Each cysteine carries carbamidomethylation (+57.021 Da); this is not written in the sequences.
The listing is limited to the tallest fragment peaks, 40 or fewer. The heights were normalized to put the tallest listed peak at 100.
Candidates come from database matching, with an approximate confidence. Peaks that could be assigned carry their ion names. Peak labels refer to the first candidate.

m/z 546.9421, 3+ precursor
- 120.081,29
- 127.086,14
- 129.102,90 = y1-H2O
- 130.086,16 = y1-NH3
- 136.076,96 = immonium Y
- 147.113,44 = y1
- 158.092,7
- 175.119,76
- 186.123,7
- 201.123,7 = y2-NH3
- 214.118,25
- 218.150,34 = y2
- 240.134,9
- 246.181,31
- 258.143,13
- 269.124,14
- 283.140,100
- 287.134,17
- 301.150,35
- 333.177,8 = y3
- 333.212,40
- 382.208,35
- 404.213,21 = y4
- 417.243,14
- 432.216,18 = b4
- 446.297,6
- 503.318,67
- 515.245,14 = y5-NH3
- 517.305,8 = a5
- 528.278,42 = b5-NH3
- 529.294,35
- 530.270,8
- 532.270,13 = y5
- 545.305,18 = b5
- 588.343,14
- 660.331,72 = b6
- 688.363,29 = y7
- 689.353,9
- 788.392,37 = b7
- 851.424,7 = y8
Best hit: SRSTLDQYGVQADAK (secure)
PTMs: none; Theoretical neutral mass: 1637.8009 Da; Error: +2.2 ppm; Bonds covered: 10 of 14; Protein match: Kindlin-2 N-terminal domain-containing protein (DPMN_096116, A0A9D4LAJ9); Protein positions: 71-85; Organism: Dreissena polymorpha

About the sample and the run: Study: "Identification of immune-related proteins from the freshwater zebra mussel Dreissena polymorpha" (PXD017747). The biological material was derived from Dreissena polymorpha. Proteins were cut into peptides with trypsin. Spectra from Q Exactive HF.